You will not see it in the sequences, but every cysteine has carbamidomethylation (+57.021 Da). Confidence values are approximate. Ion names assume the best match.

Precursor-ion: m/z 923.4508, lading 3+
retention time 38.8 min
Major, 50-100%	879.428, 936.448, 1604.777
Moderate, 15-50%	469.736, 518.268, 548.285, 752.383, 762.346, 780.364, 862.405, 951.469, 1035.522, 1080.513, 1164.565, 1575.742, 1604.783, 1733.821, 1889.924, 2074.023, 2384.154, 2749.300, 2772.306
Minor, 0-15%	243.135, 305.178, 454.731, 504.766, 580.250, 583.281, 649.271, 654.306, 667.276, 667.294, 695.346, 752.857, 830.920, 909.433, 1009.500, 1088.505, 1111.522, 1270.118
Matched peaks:
y3 +ASK 305.178
y5 +GW 548.285
y6 +F 695.346
y7 +G 752.383
y9 +AQ 951.469
y10 +E 1080.513
y16 1604.777
y17 +E 1733.821
y19 +GV 1889.924
b7 580.250
b8 +S 667.276
b9 +L 780.364
b10 +V 879.428
b11 +G 936.448
b12 +V 1035.522
b12++ 518.268
b13 +E 1164.565
b17++ 752.857
b18 +A 1575.742
b20++ +IE 909.433
b23 +AQG 2074.023
y8-H2O 862.405
b8-H2O 649.271
b9-H2O 762.346
internal IE 243.135
Potential peptides:
1. AHGAGDASLVGVEPEGGAIEAQGFGWASK (confidence 99%)
Modifications: none
Molecular formula: C121H182N34O41
Calculated monoisotopic mass: 2767.3202 Da
Precursor error: +3.8 ppm
Share of listed intensity explained: 81%
Bond coverage: 15 of 28
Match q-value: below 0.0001
Protein match: Catalase-peroxidase (katG, O31066)
Position in protein: 263-291

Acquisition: The origin of the sample is Caulobacter vibrioides NA1000. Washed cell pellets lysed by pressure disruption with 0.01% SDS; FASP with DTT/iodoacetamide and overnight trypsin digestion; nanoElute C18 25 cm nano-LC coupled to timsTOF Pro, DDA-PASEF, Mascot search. Sample details: strain: NA1000; material: whole cells. Proteins were subjected to digestion with trypsin. Instrument | timsTOF Pro.